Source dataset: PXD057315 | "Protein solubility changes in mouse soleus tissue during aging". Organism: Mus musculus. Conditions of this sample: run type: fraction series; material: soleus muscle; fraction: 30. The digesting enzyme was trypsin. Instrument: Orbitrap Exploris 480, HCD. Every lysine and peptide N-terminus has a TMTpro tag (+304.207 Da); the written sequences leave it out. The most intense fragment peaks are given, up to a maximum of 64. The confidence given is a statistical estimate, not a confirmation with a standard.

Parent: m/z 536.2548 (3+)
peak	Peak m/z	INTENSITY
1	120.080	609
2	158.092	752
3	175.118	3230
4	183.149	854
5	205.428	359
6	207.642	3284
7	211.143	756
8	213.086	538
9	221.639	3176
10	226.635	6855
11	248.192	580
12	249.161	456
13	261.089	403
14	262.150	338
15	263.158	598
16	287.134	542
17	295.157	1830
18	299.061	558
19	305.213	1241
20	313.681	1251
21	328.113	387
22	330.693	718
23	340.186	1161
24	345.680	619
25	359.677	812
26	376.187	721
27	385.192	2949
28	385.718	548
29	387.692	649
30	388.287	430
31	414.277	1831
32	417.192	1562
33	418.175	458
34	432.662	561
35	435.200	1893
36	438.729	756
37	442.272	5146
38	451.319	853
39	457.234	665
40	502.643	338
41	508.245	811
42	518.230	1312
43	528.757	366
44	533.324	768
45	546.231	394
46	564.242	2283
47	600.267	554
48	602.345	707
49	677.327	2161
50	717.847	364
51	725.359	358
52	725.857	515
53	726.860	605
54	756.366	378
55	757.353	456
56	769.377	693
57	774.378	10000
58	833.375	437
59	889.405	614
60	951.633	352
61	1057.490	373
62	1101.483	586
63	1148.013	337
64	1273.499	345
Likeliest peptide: HM[Oxidation]EDPLEMER - 99%
Explained intensity: 59% | Bond coverage: 8 of 9 | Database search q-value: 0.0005 | Organism: Mus musculus | Stretches of unproven order: M8-E9
Assigned peaks: 175.118: y1 +R, 435.200: y3 +ME, 564.242: y4 +E, 677.327: y5 +L, 774.378: y6 +P, 387.692: y6^2+, 889.405: y7 +D, 442.272: b1 +H, 221.639: b1^2+, 295.157: b2^2+ +M[Oxidation], 359.677: b3^2+ +E, 833.375: b4 +D, 417.192: b4^2+, 158.092: y1-NH3, 287.134: y2-NH3, 418.175: y3-NH3, 546.231: y4-H2O, 756.366: y6-H2O, 757.353: y6-NH3, 1101.483: y9-CH4SO, 769.377: b4-CH4SO, 414.277: a1, 183.149: internal-PL-CO, 211.143: internal-PL, 213.086: internal-DP, 261.089: internal-EM, 340.186: internal-PLE, 600.267: internal-PLEME, 305.213: intact tag